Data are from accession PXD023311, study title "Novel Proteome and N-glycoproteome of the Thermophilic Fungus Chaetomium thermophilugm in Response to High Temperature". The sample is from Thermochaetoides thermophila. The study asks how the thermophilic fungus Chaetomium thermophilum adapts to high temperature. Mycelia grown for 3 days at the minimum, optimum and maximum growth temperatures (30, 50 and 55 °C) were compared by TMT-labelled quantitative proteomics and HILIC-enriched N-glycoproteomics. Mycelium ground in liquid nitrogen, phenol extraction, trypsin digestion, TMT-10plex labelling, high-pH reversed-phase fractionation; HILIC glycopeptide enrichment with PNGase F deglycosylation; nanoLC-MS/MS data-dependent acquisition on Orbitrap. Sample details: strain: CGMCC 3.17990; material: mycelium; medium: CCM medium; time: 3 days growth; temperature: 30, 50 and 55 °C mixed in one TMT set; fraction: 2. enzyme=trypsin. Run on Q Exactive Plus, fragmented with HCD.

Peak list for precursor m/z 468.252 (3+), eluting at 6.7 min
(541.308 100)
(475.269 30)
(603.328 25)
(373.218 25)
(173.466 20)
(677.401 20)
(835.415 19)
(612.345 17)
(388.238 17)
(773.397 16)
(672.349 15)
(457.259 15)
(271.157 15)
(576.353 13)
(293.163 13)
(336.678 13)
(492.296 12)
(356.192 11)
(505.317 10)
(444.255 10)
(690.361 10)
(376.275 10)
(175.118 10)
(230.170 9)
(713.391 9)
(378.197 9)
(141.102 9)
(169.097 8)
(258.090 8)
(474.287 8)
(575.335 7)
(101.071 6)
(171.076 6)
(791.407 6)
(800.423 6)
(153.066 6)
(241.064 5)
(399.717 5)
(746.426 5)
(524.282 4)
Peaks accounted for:
* 175.118 = y1
* 373.218 = y3
* 444.255 = y4
* 541.308 = y5
* 271.157 = y5++
* 612.345 = y6
* 713.391 = y7
* 800.423 = y8
* 388.238 = b2
* 475.269 = b3
* 603.328 = b4
* 690.361 = b5
* 791.407 = b6
* 356.192 = y3-NH3
* 524.282 = y5-NH3
* 457.259 = b3-H2O
* 672.349 = b5-H2O
* 773.397 = b6-H2O
* 575.335 = a4
* 141.102 = int(AP-CO)
* 169.097 = int(AP)
* 101.071 = imm Q
* 230.170 = intact tag
Possible sequences:
#1 [TMT6plex]-SASQSTAPAPTR (99%)
Modifications: a TMT 6/10/11-plex tag on the N-terminus
Formula: C55[13C]4H100N17[15N]O21
Calculated monoisotopic mass: 1401.7415 Da
Matched intensity: 68%
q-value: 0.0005
Order not fixed by the main ion series: S1-A2, P10-T11